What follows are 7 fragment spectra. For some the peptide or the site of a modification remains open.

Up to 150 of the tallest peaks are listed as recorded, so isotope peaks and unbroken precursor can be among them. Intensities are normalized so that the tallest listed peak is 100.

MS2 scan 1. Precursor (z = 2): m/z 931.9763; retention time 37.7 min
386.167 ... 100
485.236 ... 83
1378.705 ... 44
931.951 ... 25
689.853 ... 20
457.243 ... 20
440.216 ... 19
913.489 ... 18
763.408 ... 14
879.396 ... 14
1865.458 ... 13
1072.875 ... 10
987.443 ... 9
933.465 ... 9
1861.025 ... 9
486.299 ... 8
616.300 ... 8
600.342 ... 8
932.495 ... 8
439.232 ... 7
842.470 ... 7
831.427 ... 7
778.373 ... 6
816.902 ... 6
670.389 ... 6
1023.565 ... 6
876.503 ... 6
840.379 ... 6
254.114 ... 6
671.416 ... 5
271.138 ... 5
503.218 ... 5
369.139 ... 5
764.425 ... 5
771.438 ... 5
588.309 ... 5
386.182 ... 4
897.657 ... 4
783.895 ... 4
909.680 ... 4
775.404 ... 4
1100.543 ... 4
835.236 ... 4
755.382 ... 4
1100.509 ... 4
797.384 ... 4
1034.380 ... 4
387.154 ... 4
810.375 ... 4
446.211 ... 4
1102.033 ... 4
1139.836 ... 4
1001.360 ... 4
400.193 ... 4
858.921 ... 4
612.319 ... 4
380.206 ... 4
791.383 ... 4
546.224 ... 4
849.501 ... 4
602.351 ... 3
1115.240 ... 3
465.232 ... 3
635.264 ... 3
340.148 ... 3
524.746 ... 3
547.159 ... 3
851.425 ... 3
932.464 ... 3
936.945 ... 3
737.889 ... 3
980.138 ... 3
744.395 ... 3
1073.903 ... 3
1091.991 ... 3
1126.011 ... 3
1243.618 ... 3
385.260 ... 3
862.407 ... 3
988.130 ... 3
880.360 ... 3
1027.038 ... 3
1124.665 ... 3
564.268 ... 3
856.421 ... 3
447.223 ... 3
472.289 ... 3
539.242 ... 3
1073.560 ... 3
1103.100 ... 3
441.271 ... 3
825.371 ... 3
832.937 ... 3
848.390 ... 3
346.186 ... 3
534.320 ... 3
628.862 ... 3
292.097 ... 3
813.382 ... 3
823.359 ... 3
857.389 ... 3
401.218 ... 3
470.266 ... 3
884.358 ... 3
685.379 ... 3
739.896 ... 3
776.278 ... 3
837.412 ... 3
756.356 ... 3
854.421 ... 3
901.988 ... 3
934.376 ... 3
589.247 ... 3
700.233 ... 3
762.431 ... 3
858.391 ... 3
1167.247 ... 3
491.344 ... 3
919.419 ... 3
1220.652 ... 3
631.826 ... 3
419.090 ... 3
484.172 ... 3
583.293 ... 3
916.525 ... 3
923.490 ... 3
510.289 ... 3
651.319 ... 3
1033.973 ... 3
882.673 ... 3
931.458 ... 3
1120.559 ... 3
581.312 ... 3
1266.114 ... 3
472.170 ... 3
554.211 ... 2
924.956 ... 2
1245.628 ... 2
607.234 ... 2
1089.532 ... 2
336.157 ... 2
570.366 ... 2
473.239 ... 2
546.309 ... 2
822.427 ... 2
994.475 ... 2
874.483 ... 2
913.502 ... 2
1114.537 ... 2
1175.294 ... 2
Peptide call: (cam)-VNDVPEEFLYNPLTR
Estimated confidence: leaning, 75%
Other candidates: something else (doubtful, 25%)
Interpreted peaks: 254.114 [b2-NH3]; 271.138 [b2]; 369.139 [b3-NH3]; 386.167 [b3]; 457.243 [a4]; 485.236 [b4]; 486.299 [y4]; 564.268 [b5-H2O]; 600.342 [y5]; 616.300 [int(PEEFL)]; 689.853 [y11 2+]; 763.408 [y6]; 823.359 [b7-NH3]; 840.379 [b7]; 876.503 [y7]; 987.443 [b8]; 1023.565 [y8]; 1100.509 [b9]; 1378.705 [y11]

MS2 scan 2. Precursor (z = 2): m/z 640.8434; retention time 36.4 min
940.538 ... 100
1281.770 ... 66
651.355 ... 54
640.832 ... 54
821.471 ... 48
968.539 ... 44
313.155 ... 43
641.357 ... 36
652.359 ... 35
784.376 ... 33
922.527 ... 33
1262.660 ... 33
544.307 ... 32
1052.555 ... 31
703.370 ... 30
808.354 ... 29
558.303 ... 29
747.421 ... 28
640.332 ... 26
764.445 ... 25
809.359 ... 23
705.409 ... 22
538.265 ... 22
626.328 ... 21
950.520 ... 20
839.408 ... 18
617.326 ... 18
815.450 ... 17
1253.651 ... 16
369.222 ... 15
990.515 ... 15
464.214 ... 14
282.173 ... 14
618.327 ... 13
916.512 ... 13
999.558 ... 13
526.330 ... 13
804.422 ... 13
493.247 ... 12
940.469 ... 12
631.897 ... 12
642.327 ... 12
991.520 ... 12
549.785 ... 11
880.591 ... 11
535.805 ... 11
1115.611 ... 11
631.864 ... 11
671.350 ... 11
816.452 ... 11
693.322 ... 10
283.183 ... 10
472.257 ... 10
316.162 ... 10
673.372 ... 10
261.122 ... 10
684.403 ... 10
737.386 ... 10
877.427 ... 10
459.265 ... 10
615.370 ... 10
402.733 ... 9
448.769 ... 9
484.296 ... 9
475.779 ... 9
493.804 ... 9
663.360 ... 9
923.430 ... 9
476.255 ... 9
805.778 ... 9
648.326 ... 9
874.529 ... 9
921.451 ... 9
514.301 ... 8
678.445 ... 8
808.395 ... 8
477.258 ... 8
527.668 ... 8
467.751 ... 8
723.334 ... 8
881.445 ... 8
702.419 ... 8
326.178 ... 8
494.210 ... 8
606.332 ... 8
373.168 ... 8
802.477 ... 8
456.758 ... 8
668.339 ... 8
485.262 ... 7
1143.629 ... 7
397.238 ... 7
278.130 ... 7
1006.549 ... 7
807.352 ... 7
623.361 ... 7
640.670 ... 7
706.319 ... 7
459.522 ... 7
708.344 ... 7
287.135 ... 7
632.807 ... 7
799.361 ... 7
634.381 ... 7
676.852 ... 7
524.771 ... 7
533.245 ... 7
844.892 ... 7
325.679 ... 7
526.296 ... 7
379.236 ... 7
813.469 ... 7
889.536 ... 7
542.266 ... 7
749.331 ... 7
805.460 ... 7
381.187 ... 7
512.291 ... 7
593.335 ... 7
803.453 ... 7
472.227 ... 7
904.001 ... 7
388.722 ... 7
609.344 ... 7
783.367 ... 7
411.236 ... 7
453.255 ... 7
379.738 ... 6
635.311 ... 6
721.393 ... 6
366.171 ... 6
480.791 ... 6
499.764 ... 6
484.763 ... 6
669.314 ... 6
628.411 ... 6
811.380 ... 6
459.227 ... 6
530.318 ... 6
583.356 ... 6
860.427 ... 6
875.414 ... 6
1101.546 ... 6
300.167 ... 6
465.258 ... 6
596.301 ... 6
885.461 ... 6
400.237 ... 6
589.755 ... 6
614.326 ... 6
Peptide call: HTGGK(cam)ILGFFF
Estimated confidence: tentative, 55%
Other candidates: (cam)-HTGGKILGFFF (doubtful, 10%); H(cam)TGGKILGFFF (doubtful, 5%); something else (doubtful, 30%)
Interpreted peaks for the leading candidate: 278.130 [b3-H2O]; 300.167 [int(GGK(cam))]; 313.155 [y2]; 326.178 [b6 2+]; 411.236 [b8 2+]; 476.255 [b9-NH3 2+]; 484.763 [b9 2+]; 485.262 [b9 2+ isotope]; 538.265 [b5]; 549.785 [b10-NH3 2+]; 558.303 [b10 2+]; 623.361 [a6]; 651.355 [b6]; 652.359 [b6 isotope]; 747.421 [b7-NH3]; 764.445 [b7]; 803.453 [b8-H2O]; 804.422 [b8-NH3]; 821.471 [b8]; 940.538 [a9]; 950.520 [b9-H2O]; 968.539 [b9]; 1115.611 [b10]; 1143.629 [y10]

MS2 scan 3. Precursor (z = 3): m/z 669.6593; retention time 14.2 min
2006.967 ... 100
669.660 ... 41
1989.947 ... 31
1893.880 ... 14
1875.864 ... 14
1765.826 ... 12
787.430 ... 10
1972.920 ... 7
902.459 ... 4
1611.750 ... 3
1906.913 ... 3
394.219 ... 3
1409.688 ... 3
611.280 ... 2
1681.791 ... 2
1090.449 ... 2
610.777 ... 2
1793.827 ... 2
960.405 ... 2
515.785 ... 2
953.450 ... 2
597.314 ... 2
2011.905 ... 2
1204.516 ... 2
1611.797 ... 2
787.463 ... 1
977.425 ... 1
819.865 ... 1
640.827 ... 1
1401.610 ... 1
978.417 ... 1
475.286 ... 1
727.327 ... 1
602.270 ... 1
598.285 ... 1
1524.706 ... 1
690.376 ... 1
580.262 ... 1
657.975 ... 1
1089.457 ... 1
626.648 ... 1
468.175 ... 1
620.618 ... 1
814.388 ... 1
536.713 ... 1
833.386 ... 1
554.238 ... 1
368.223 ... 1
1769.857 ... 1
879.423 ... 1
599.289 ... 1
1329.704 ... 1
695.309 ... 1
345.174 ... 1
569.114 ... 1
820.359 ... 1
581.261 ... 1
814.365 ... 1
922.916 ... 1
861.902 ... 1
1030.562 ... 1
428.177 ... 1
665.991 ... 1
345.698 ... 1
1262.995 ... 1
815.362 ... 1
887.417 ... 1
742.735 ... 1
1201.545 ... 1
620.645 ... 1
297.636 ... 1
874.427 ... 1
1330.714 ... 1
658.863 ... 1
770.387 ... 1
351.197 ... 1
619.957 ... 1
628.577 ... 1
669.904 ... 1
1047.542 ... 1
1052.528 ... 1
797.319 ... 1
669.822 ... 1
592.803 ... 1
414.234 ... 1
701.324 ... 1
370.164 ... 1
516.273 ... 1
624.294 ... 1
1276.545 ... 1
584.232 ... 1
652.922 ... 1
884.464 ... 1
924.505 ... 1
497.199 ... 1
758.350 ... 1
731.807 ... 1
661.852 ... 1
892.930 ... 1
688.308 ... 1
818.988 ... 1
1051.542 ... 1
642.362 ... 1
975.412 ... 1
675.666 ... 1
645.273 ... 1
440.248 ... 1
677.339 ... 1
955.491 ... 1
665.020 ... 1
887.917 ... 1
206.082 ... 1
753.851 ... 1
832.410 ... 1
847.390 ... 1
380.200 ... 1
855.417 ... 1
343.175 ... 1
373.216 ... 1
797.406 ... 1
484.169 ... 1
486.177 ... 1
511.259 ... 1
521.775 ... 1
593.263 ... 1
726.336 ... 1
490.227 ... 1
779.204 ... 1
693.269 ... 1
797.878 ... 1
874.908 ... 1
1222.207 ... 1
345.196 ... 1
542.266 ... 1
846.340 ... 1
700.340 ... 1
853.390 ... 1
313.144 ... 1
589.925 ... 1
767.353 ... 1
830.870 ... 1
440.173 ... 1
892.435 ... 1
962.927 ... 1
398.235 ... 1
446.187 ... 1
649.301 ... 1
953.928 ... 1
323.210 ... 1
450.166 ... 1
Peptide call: LQT(-h2o)ASDESYKDPTNIQSK
Estimated confidence: leaning, 70%
Other candidates: LQTAS(-h2o)DESYKDPTNIQSK (doubtful, 5%); LQTASD(-h2o)ESYKDPTNIQSK (doubtful, 5%); something else (doubtful, 20%)
Interpreted peaks for the leading candidate: 345.174 [y3-NH3]; 345.698 [y6 2+]; 394.219 [y7 2+]; 428.177 [int(DPTN)]; 475.286 [y4]; 515.785 [y9 2+]; 597.314 [y10 2+]; 598.285 [b6]; 599.289 [b6 isotope]; 602.270 [b11-NH3 2+]; 610.777 [b11 2+]; 611.280 [b11 2+ isotope]; 640.827 [y11 2+]; 669.660 [precursor 3+]; 690.376 [y6]; 727.327 [b7]; 753.851 [y13-H2O 2+]; 787.430 [y7]; 814.365 [b8]; 814.388 [b15-H2O 2+]; 815.362 [b8 isotope]; 833.386 [y15-NH3 2+]; 874.908 [y16-NH3 2+]; 887.417 [b16 2+]; 887.917 [b16 2+ isotope]; 902.459 [y8]; 960.405 [b9-NH3]; 977.425 [b9]; 1030.562 [y9]; 1401.610 [b13-NH3]; 1409.688 [y12]; 1524.706 [y13]; 1611.750 [y14]; 1765.826 [y16]; 1875.864 [y17-H2O]; 1893.880 [y17]; 2006.967 [precursor]

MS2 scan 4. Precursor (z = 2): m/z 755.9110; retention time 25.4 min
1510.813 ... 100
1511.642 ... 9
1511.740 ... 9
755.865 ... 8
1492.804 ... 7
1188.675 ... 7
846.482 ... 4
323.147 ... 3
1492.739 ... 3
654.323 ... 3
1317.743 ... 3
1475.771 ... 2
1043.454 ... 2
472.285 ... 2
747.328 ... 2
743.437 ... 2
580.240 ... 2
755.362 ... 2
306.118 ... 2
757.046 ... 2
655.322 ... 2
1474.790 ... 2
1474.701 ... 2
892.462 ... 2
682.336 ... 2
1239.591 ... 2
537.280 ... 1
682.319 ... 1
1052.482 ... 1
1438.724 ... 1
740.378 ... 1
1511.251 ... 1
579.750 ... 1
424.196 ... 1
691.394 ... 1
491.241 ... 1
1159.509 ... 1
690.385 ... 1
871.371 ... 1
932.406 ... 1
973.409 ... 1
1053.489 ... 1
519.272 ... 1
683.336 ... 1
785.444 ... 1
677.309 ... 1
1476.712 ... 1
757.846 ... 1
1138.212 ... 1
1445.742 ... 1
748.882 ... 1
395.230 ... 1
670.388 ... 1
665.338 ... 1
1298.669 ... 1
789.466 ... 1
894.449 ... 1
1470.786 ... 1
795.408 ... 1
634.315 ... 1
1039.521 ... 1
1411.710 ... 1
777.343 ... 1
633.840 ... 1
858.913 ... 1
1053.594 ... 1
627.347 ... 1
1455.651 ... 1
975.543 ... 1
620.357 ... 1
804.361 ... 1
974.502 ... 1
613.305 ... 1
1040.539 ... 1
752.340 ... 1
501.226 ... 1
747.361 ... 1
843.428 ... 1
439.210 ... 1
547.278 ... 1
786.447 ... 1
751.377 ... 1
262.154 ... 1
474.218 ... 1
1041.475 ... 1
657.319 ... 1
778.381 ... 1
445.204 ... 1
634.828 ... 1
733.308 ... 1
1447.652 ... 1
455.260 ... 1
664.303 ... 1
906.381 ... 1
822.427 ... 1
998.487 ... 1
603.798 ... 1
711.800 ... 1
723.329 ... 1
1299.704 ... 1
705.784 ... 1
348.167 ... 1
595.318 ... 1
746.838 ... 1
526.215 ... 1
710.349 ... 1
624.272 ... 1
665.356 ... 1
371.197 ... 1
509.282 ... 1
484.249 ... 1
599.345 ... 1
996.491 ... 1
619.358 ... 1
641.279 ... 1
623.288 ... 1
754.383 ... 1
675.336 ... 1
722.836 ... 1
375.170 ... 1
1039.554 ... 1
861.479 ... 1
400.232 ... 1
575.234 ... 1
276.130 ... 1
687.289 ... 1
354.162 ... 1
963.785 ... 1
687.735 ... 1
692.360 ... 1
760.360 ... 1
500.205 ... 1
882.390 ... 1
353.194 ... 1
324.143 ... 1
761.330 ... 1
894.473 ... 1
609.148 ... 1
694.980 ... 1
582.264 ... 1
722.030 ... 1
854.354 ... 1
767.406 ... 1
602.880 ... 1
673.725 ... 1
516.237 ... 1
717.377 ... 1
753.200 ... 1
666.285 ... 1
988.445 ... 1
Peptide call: H(cam)QTLQGVAFPISR
Estimated confidence: doubtful, 20%
Other candidates: (cam)-HQTLQGVAFPISR (doubtful, 15%); something else (leaning, 65%)
Interpreted peaks for the leading candidate: 262.154 [y2]; 306.118 [b2-NH3]; 323.147 [b2]; 395.230 [y7 2+]; 424.196 [b3]; 455.260 [y4-NH3]; 472.285 [y4]; 509.282 [a4]; 519.272 [b4-H2O]; 537.280 [b4]; 619.358 [y5]; 665.338 [b5]; 690.385 [y6]; 789.466 [y7]; 846.482 [y8]; 892.462 [b8]; 1039.521 [b9]; 1188.675 [y11]; 1299.704 [y12-NH3]; 1510.813 [precursor]

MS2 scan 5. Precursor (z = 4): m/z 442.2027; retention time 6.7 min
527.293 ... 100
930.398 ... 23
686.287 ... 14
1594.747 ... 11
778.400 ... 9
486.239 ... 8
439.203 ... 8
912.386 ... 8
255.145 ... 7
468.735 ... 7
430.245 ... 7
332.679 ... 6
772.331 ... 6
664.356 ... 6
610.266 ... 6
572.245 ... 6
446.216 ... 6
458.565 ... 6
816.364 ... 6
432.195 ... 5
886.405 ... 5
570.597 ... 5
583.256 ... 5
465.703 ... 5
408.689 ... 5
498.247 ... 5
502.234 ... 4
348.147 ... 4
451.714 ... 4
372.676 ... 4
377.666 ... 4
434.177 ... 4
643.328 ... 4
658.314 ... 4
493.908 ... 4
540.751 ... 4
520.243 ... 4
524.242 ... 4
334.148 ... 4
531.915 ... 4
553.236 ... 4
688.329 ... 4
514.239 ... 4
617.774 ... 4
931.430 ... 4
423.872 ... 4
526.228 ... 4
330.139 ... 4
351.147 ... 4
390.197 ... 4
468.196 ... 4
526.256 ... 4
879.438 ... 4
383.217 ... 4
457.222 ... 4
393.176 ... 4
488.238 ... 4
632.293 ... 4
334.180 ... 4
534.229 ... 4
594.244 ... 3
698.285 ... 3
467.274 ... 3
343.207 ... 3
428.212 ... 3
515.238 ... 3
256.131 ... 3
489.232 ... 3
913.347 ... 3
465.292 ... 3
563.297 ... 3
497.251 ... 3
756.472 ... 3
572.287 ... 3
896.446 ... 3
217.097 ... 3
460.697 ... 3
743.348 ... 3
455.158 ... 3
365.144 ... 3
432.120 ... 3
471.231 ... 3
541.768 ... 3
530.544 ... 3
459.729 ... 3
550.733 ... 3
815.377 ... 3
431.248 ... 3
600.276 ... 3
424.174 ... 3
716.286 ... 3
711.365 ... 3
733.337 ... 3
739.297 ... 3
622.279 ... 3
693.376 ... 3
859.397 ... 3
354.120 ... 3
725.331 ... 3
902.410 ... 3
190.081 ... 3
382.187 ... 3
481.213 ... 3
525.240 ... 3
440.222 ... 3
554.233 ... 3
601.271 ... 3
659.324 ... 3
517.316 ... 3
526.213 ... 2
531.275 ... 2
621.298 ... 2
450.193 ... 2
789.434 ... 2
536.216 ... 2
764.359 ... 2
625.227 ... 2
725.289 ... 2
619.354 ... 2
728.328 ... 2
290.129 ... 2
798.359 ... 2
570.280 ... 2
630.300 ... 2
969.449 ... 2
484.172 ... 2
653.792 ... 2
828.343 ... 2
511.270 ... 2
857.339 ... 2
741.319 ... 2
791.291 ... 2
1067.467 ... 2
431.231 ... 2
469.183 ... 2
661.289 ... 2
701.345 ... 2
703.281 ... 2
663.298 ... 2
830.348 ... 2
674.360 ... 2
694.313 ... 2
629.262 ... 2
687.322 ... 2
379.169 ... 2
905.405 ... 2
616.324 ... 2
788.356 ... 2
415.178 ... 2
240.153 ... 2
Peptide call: GDDGR(me)GGGSGGTNHPSAPR
Estimated confidence: tentative, 45%
Other candidates: GDD(me)GRGGGSGGTNHPSAPR (doubtful, 20%); GD(me)DGRGGGSGGTNHPSAPR (doubtful, 20%); something else (doubtful, 15%)
Interpreted peaks for the leading candidate: 255.145 [y2-NH3]; 256.131 [int(PSA)]; 332.679 [y6 2+]; 343.207 [y3]; 430.245 [y4]; 431.248 [y4 isotope]; 440.222 [y8 2+]; 459.729 [y9-H2O 2+]; 468.735 [y9 2+]; 488.238 [y10-H2O 2+]; 497.251 [y10 2+]; 527.293 [y5]; 531.915 [y17 3+]; 572.245 [b6]; 601.271 [a7]; 617.774 [y14-NH3 2+]; 629.262 [b7]; 664.356 [y6]; 686.287 [b8]; 711.365 [y15 2+]; 739.297 [b17-NH3 2+]; 778.400 [y7]; 830.348 [b10]; 879.438 [y8]

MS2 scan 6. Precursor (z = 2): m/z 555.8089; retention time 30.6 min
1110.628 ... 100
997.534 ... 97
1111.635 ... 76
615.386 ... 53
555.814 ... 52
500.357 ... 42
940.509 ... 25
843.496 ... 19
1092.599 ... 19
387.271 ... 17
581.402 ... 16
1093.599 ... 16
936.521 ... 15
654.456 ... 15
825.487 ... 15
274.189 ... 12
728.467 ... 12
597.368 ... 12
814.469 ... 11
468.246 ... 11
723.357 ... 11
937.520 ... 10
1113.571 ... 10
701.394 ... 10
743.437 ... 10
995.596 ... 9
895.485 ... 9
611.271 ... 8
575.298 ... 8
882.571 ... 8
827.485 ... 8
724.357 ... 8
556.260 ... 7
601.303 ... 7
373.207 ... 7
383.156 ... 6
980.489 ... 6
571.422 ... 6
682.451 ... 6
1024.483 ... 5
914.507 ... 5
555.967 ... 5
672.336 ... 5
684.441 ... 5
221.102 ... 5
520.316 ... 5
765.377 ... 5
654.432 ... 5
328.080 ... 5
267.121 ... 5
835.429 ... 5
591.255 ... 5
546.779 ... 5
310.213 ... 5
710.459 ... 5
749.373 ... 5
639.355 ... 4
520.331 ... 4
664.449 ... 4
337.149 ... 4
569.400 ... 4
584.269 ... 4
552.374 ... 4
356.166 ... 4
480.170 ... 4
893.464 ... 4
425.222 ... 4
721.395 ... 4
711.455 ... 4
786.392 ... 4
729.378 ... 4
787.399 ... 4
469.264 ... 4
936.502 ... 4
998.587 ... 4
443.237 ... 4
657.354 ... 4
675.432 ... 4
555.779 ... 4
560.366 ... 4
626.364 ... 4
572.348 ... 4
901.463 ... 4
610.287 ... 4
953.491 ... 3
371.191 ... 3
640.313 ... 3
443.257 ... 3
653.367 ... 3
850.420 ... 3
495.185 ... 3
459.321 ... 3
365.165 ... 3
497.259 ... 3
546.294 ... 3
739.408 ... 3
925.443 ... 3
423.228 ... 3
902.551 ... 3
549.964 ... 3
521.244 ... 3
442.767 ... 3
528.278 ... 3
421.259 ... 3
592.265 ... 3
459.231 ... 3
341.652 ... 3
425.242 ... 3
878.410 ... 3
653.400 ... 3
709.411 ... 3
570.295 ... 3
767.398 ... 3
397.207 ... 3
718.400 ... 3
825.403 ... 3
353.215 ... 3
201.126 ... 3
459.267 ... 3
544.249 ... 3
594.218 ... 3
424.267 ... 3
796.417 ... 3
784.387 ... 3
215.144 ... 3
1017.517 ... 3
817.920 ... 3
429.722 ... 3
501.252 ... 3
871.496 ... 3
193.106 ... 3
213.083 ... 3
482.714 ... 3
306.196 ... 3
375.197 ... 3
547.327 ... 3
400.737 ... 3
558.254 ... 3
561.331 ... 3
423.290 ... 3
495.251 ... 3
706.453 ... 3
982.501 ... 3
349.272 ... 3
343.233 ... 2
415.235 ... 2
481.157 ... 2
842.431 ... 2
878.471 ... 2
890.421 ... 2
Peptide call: LGD(-h2o)DIDLIVR
Estimated confidence: tentative, 60%
Other candidates: LGDD(-h2o)IDLIVR (doubtful, 30%)
Interpreted peaks for the leading candidate: 274.189 [y2]; 383.156 [b4]; 387.271 [y3]; 500.357 [y4]; 555.814 [precursor 2+]; 597.368 [y5-H2O]; 611.271 [b6]; 615.386 [y5]; 710.459 [y6-H2O]; 728.467 [y6]; 825.487 [y7-H2O]; 843.496 [y7]; 936.502 [b9]; 940.509 [y8]; 980.489 [y9-NH3]; 997.534 [y9]

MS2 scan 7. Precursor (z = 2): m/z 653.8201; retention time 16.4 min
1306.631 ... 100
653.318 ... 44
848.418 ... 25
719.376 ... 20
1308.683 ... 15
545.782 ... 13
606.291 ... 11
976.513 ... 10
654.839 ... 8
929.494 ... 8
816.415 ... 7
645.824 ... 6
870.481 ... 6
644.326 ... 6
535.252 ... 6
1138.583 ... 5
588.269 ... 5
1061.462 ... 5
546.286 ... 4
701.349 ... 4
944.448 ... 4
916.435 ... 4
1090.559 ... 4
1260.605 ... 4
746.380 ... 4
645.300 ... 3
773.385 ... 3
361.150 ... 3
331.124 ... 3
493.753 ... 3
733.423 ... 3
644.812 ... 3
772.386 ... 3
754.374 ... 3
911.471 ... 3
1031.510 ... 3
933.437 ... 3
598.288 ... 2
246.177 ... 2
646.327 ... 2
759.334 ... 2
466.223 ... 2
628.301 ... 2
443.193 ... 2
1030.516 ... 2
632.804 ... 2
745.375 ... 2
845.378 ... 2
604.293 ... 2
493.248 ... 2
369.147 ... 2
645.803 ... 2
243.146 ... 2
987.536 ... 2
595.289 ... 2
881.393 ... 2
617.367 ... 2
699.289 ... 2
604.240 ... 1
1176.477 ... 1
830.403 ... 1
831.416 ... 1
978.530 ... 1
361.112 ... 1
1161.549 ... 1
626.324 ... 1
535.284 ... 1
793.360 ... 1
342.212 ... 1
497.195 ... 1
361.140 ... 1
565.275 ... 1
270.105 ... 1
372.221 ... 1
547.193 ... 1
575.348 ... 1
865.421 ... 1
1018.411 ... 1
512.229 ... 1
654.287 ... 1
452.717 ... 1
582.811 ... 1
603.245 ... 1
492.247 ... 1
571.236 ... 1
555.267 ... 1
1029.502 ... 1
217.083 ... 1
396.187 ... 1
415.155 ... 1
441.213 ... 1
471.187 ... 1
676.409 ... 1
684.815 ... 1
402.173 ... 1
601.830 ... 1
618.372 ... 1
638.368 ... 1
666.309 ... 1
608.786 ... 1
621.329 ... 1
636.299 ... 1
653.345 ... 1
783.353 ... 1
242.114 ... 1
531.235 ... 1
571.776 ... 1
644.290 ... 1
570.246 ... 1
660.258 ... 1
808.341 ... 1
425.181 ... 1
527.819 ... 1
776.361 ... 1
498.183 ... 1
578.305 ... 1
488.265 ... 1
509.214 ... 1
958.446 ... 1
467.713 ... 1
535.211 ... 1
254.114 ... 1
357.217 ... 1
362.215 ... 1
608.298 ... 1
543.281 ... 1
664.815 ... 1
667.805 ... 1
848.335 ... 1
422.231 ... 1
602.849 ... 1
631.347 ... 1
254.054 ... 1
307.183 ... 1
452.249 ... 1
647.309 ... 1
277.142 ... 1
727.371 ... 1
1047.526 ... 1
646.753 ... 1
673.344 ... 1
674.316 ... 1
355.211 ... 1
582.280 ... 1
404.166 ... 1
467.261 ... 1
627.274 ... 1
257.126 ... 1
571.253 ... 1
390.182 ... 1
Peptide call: TDNKELAC(cam)EVK
Estimated confidence: confident, 99%
Mass error: +1.7 ppm | Share of listed intensity explained: 46% | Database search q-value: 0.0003
Interpreted peaks: 217.083 [b2]; 246.177 [y2]; 331.124 [b3]; 357.217 [y3-H2O]; 441.213 [b4-H2O]; 531.235 [b9 2+]; 535.252 [y4]; 545.782 [y9 2+]; 546.286 [y9 2+ isotope]; 570.246 [b5-H2O]; 571.236 [b5-NH3]; 588.269 [b5]; 606.291 [y5]; 644.812 [precursor-H2O 2+]; 645.300 [precursor-NH3 2+]; 645.803 [precursor-NH3 2+ isotope]; 701.349 [b6]; 719.376 [y6]; 754.374 [b7-H2O]; 772.386 [b7]; 830.403 [y7-H2O]; 848.418 [y7]; 976.513 [y8]; 1061.462 [b9]; 1090.559 [y9]; 1306.631 [precursor]

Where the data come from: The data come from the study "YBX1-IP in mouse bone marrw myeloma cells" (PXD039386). The biological source of the sample is Mus musculus. Recorded for this sample: material: bone marrow myeloma cells; treatment: immunoprecipitation with anti-YBX1 antibody; extract: YBX1 immunoprecipitate, in-gel trypsin digest. Digest: trypsin. Instrument: Q Exactive HF (fragmentation by CID).